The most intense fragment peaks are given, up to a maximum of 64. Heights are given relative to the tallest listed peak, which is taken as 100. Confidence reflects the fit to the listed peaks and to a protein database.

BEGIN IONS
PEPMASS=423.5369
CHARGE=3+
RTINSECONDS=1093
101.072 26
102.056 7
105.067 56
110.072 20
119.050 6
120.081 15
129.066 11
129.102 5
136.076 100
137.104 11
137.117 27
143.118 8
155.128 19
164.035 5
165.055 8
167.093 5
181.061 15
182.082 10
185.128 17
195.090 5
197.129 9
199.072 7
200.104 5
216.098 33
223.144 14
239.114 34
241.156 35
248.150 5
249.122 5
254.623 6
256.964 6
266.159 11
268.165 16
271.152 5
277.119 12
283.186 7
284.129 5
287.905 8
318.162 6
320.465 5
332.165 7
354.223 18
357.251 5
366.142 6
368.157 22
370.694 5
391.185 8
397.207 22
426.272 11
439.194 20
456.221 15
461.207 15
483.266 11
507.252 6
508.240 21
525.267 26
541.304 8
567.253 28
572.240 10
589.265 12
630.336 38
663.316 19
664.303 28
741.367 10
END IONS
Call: THEAQIQEM[Oxidation]R[Label:13C(6)15N(4)]
Estimated confidence: 0.99
Theoretical neutral mass: 1267.5855 Da
Precursor mass error: +2.7 ppm
Backbone bonds with an ion: 8 of 9
From protein: Myosin-9 (MYH9, P35579)
Precursor neutral mass: 1267.589 Da
Fragment matches: 101.072 = imm(Q), 102.056 = imm(E), 110.072 = imm(H), 185.128 = y1+, 239.114 = b2+, 268.165 = y2-CH4SO+, 284.129 = b5++, 332.165 = y2+, 368.157 = b3+, 397.207 = y3-CH4SO+, 439.194 = b4+, 461.207 = y3+, 525.267 = y4-CH4SO+, 567.253 = b5+, 572.240 = y4-NH3+, 589.265 = y4+, 663.316 = b6-NH3+

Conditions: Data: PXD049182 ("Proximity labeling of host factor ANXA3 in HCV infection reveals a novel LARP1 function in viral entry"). The sample: organism: Homo sapiens; hepatitis C virus; strain: Huh7.5; material: cell lysate streptavidin pull-down; extract: biotinylated proteins, streptavidin enrichment, in-gel trypsin digest. Proteolytic enzyme: trypsin. The peptide ions were fragmented by HCD; the mass spectrometer was Q Exactive.